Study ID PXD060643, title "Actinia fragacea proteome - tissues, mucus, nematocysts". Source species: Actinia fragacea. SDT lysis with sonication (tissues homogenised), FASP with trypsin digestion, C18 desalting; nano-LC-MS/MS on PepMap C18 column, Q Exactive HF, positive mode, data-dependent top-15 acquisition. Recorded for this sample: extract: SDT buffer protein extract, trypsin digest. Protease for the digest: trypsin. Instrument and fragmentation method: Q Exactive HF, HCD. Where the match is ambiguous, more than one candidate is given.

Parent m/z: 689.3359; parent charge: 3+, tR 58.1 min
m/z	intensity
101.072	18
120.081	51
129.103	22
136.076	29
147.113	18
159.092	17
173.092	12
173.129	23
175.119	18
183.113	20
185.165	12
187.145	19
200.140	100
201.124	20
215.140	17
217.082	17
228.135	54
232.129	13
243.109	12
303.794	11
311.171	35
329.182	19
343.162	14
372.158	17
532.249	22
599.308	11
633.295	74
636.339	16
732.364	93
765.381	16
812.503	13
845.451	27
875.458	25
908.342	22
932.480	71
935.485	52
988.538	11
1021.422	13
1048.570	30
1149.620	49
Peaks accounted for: y1 175.12 | y4 532.25 | y5 633.30 | y6 732.36 | y7 845.45 | y8 932.48 | b2 173.09 | b9 908.34 | b10 1021.42 | immonium Q 101.07
Call: ATC[Carbamidomethyl]TSQSGDLLSIVTNNER
How sure: 0.99
Calculated monoisotopic mass: 2064.9746 Da | Mass error: +5.5 ppm | Explained intensity: 33% | Protein: Uncharacterized protein LOC116296722 (LOC116296722, A0A6P8HZ03) | Neutral mass: 2064.986 Da | Residues whose order the peaks leave open: A1-T2, C3-D9, N16-E18